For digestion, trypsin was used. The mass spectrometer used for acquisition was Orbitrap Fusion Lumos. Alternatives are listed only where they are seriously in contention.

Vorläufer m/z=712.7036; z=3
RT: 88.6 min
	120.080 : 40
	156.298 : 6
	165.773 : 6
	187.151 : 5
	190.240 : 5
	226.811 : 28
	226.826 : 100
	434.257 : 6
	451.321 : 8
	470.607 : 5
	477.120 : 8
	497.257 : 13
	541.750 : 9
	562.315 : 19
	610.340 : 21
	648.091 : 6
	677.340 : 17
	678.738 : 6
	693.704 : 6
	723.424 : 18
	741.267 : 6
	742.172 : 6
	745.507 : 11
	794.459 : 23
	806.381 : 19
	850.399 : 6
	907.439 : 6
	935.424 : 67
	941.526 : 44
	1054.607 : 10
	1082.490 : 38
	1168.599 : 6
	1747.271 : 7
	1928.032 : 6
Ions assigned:
y4	497.257
y5 +L	610.340
y6 +L	723.424
y7 +A	794.459
y8 +F	941.526
y9 +I	1054.607
b1 +[TMTpro]-E	434.257
b2 +Q	562.315
b3 +D	677.340
b4 +E	806.381
b5 +E	935.424
b6 +F	1082.490
Imm-F	120.080
First choice: [TMTpro]-EQDEEFIFALLNHAR
How sure: very high, 99%
Modifications: a TMTpro tag on the N-terminus
Calculated mass: 2135.0972 Da
Precursor mass error: -3.9 ppm
Share of listed intensity explained: 57%
Precursor neutral mass: 2135.089 Da
Order not shown by the fragments: N12-R15